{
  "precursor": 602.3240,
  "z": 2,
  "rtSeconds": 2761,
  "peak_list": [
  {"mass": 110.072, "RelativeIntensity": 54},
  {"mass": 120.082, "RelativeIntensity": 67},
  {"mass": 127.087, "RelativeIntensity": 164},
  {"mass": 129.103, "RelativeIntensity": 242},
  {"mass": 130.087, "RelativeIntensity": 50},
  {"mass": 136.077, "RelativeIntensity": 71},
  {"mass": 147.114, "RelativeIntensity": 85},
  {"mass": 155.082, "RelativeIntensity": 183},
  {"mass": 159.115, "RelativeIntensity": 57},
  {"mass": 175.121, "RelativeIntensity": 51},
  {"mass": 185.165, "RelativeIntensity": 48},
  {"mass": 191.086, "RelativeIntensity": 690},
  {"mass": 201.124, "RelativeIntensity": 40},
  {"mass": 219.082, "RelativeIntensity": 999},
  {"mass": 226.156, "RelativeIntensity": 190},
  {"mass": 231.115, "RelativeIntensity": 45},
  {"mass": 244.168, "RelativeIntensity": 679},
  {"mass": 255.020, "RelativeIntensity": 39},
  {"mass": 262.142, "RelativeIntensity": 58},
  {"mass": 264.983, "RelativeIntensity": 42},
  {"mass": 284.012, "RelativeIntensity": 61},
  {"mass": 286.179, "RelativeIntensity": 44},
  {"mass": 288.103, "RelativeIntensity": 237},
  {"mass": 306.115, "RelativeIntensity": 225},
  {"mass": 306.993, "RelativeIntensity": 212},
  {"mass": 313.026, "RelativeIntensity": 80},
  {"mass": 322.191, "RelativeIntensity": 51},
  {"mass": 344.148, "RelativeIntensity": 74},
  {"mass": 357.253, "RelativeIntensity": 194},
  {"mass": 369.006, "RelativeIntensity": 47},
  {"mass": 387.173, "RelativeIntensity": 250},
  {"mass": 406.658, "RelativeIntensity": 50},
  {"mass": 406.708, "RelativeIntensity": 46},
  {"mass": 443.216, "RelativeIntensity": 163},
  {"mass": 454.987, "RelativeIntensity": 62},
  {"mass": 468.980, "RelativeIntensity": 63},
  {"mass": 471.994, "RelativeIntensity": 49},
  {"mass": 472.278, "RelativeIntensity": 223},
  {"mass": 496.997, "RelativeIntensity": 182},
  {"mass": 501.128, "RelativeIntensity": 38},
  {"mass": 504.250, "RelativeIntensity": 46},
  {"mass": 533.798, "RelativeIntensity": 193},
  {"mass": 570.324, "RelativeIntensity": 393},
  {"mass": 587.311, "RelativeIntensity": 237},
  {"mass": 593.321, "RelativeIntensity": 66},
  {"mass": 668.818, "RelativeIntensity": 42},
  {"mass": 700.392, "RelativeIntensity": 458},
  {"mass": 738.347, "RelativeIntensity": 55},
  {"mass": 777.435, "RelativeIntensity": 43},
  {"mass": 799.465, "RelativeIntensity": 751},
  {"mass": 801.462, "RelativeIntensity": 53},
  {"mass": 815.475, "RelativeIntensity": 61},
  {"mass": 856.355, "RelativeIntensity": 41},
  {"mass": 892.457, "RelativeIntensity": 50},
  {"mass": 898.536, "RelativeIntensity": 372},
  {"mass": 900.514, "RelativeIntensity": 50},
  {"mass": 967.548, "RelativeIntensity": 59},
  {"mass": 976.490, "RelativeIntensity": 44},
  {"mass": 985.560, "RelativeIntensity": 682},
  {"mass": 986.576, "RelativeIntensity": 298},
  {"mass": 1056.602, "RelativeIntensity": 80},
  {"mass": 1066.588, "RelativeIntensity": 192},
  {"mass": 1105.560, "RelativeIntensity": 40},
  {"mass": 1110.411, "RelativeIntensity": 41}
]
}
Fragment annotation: 129.103 (y1-H2O) | 130.087 (y1-NH3) | 147.114 (y1) | 155.082 (b2-CH4SO) | 191.086 (a2) | 219.082 (b2) | 226.156 (y2-H2O) | 244.168 (y2) | 286.179 (int. SVV) | 288.103 (b3-H2O) | 306.115 (b3) | 344.148 (int. IDD) | 357.253 (y3) | 387.173 (b4-H2O) | 443.216 (int. VIDD) | 472.278 (y4) | 504.250 (b5) | 570.324 (precursor-CH4SO++) | 587.311 (y5) | 593.321 (precursor-H2O++) | 700.392 (y6) | 799.465 (y7) | 898.536 (y8) | 967.548 (y9-H2O) | 985.560 (y9) | 1056.602 (y10)
Putative IDs:
1) M[Oxidation]ASVVIDDLPK (high)
Modifications: oxidation on M1; Calculated mass: 1202.6217 Da; Precursor error: +9.8 ppm; Matched intensity: 73%; Species: Homo sapiens

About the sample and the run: Origin (species): Homo sapiens. The protease used was trypsin. Fragmentation technique: HCD.